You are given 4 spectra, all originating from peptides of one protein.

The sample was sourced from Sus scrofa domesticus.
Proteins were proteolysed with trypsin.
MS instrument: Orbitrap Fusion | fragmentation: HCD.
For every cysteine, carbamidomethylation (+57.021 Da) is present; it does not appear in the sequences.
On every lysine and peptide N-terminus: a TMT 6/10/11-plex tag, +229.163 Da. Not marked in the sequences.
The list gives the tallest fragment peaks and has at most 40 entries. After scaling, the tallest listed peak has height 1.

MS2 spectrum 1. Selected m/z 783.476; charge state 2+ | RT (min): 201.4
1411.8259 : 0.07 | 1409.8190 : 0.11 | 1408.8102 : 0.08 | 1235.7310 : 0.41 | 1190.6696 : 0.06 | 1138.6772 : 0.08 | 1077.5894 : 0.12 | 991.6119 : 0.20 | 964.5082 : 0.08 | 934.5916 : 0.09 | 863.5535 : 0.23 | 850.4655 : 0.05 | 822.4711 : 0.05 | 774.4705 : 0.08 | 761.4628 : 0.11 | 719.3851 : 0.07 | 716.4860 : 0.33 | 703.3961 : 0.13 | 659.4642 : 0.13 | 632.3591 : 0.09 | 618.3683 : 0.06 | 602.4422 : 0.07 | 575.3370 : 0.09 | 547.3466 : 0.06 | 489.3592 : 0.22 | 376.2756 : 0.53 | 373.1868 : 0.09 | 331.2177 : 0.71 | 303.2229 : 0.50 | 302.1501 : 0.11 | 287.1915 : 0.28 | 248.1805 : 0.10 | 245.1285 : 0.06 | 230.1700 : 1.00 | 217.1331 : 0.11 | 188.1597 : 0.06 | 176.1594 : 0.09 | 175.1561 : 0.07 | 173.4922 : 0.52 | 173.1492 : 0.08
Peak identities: 230.1700: tag ion; 331.2177: b1; 376.2756: y1; 303.2229: a1; 1235.7310: y10; 716.4860: y5; 863.5535: y6; 489.3592: y2; 991.6119: y8; 703.3961: b5; 659.4642: y4; 1077.5894: b9; 217.1331: internal-PF-CO; 302.1501: internal-PFG; 373.1868: internal-PFGA; 632.3591: b4; 934.5916: y7; 575.3370: b3; 774.4705: precursor-H2O^2; 1138.6772: y9; 964.5082: b8; 602.4422: y3; 618.3683: y10^2; 547.3466: a3; 1190.6696: b10; 245.1285: internal-PF; 850.4655: b6; 822.4711: a6
Ranked matches:
#1 TPFGAFGGLLK - secure, 99%

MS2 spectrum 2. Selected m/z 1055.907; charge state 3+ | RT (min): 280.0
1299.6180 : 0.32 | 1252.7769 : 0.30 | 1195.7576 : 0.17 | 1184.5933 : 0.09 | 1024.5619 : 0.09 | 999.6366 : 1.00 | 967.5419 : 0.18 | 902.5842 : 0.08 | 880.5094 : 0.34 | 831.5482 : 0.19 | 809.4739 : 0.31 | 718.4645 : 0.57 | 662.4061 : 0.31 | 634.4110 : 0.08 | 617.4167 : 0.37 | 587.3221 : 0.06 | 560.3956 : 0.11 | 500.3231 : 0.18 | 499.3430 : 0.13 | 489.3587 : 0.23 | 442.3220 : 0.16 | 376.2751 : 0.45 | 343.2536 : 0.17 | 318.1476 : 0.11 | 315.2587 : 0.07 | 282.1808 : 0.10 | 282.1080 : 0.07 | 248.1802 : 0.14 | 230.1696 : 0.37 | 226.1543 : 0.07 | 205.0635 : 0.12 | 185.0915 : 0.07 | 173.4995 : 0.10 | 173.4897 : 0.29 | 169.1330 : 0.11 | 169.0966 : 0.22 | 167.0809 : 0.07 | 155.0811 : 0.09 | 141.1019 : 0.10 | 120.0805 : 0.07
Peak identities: 999.6366: y8; 718.4645: y5; 376.2751: y1; 617.4167: y4; 230.1696: tag ion; 880.5094: b6; 1299.6180: b10; 662.4061: b4; 809.4739: b5; 1252.7769: y11; 489.3587: y2; 169.0966: internal-PA; 831.5482: y6; 967.5419: b7; 500.3231: y8^2; 343.2536: b1; 1195.7576: y10; 442.3220: b2; 499.3430: b3; 205.0635: internal-M(+15.99)G; 560.3956: y3; 318.1476: internal-IM(+15.99)G; 282.1808: internal-PAI; 141.1019: internal-PA-CO; 1184.5933: b9; 1024.5619: b8; 155.0811: internal-GP; 634.4110: a4; 902.5842: y7; 185.0915: internal-PS; 315.2587: a1; 120.0805: immonium F; 167.0809: internal-PS-H2O
Ranked matches:
#1 IVGYFASGCDPSIM(+15.99)GIGPVPAITGALK - secure, 99%

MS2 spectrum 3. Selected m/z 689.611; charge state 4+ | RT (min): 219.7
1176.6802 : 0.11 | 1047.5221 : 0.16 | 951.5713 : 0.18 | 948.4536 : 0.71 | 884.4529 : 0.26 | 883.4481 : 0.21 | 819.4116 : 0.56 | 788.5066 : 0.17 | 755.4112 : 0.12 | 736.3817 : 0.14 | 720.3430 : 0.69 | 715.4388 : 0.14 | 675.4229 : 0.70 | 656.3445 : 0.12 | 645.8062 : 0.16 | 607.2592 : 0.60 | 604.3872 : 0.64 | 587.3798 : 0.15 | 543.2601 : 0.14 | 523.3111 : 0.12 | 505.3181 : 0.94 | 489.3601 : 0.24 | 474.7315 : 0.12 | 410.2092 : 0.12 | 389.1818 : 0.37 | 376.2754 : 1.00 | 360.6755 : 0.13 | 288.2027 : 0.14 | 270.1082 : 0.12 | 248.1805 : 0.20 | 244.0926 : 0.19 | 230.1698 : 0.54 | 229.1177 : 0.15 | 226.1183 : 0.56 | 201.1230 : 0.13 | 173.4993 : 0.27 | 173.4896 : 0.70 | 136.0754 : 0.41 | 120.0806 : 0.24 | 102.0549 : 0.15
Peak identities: 376.2754: y1; 505.3181: y2; 948.4536: b6; 675.4229: y4; 720.3430: b4; 604.3872: y3; 607.2592: b3; 226.1183: internal-PQ; 819.4116: b5; 230.1698: tag ion; 136.0754: immonium Y; 389.1818: internal-PQY; 884.4529: b6-CH4SO; 120.0806: immonium F; 244.0926: internal-NE; 951.5713: y6; 788.5066: y5; 1047.5221: b7; 229.1177: internal-DL; 102.0549: immonium E; 543.2601: b3-CH4SO; 201.1230: internal-DL-CO; 656.3445: b4-CH4SO; 755.4112: b5-CH4SO; 1176.6802: y8
Ranked matches:
#1 DM(+15.99)DLVEVNEAFAPQYLAVEK - secure, 99%

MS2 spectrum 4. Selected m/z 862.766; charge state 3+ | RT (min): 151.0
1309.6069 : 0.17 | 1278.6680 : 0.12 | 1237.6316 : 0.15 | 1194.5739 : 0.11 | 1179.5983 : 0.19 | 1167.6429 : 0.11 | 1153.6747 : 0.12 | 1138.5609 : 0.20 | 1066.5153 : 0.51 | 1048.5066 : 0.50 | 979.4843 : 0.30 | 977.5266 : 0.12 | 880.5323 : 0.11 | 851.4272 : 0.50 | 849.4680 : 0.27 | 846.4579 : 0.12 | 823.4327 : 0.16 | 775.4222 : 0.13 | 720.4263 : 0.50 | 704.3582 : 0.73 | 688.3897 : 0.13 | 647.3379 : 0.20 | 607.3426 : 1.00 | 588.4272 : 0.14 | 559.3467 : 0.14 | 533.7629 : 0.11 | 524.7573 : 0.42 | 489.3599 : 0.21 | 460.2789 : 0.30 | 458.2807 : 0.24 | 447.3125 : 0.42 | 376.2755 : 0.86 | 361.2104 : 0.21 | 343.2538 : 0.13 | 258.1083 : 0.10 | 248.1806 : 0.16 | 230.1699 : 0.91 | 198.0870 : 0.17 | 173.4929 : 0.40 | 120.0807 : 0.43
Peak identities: 607.3426: y3; 230.1699: tag ion; 376.2755: y1; 704.3582: b5; 1066.5153: b8; 851.4272: b6; 720.4263: y4; 1048.5066: b8-H2O; 120.0807: immonium F; 447.3125: y2; 979.4843: b7; 849.4680: y5; 647.3379: b4; 1179.5983: b9; 823.4327: a6; 343.2538: b1; 1278.6680: b10; 977.5266: y6; 1194.5739: y8; 258.1083: internal-QE
Ranked matches:
#1 LCGSGFQSIVNGCQEICAK - secure, 99%
Probably co-isolated: MVVESAYEVIK (2+, m/z 863.50): 460.2789: b2; 489.3599: y2; 559.3467: b3; 588.4272: y3; 688.3897: b4; 775.4222: b5; 846.4579: b6; 880.5323: y5; 1138.5609: b8; 1167.6429: y8; 1237.6316: b9

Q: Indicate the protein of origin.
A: Acetyl-CoA acyltransferase 2 (ACAA2, A0A8D0NUH5).

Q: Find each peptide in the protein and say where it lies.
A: TPFGAFGGLLK (15-25), LCGSGFQSIVNGCQEICAK (91-109), IVGYFASGCDPSIMGIGPVPAITGALK (279-305), DMDLVEVNEAFAPQYLAVEK (313-332).

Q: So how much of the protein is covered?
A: 19% of the protein: 77 of 398 residues.